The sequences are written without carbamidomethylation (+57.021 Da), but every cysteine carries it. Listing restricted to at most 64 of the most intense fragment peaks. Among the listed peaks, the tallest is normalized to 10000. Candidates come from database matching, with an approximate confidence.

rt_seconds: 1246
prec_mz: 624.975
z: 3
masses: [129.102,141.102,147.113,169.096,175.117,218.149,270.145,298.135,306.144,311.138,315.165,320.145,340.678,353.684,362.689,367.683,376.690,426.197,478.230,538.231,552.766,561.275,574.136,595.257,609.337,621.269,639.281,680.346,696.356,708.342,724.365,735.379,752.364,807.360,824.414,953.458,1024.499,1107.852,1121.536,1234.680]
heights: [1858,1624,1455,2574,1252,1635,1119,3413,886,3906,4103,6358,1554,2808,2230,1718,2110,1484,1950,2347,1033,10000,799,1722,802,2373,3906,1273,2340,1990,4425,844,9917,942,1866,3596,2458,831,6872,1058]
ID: DREHTIPAEQSYEVAK
Reliability: 0.99
PTMs: none
Formula: C80H125N23O29
Calculated mass: 1871.9014 Da
Intensity explained: 68%
Source protein: Actin-related protein 3 (arx-1, Q9N4I0)
Location: 217-232
Protein's organism: Caenorhabditis elegans
Stretches of unproven order: D1-H4, S11-V14
Peak labels: 147.113 y1, 218.149 y2, 696.356 y6, 824.414 y7, 953.458 y8, 1024.499 y9, 1121.536 y10, 561.275 y10^2, 538.231 b4, 639.281 b5, 320.145 b5^2, 752.364 b6, 376.690 b6^2, 129.102 y1-18, 552.766 y10-17^2, 621.269 b5-18, 311.138 b5-18^2, 367.683 b6-18^2, 141.102 internal-PA-28, 169.096 internal-PA, 426.197 internal-PAEQ

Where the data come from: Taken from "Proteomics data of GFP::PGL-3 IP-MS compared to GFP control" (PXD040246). The sample analysed here came from Caenorhabditis elegans. Sample conditions: material: embryos; treatment: heat stress (26 °C); extract: GFP-Trap immunoprecipitation. Proteolytic enzyme: trypsin. Instrument = Orbitrap Exploris 480; fragmentation = HCD.